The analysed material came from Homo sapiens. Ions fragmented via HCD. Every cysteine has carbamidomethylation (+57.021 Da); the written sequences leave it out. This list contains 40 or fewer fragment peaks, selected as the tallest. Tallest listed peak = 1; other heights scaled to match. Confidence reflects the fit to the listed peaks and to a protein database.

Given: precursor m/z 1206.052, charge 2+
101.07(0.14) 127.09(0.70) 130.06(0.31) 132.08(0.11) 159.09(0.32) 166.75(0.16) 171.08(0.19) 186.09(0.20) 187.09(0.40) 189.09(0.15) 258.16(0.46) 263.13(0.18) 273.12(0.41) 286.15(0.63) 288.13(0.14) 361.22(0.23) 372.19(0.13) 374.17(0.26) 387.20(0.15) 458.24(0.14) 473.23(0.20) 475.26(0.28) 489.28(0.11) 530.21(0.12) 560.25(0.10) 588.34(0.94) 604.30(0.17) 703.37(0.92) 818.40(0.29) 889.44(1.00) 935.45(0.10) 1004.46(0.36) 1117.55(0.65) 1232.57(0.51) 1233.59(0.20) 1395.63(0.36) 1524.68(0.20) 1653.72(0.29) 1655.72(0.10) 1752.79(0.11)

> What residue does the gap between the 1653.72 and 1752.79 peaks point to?
Observed 99.07, residue mass 99.07, matched to valine (V).

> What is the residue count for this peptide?
21 residues.

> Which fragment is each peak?
361.22: y3; 475.26: y4; 588.34: y5; 703.37: y6; 818.40: y7; 889.44: y8; 1004.46: y9; 1117.55: y10; 1232.57: y11; 1395.63: y12; 1524.68: y13; 1653.72: y14; 1752.79: y15; 286.15: b2; 387.20: b3; 458.24: y4-NH3; 258.16: a2; 171.08: internal TS-H2O; 186.09: internal GQ; 189.09: internal TS; 273.12: internal SGQ; 288.13: internal WT; 372.19: internal SGQV; 374.17: internal TSGQ; 101.07: immonium Q; 159.09: immonium W

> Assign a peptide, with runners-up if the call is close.
VWTSGQVEEYDLDADDINSRV (very high, 99%)

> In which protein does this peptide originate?
Aquaporin-1 (AQP1, P29972), residues 244 to 264.

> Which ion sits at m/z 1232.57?
Ion: y11. m/z: 1232.57. Corresponds to the last 11 residues (DLDADDINSRV), charge 1+.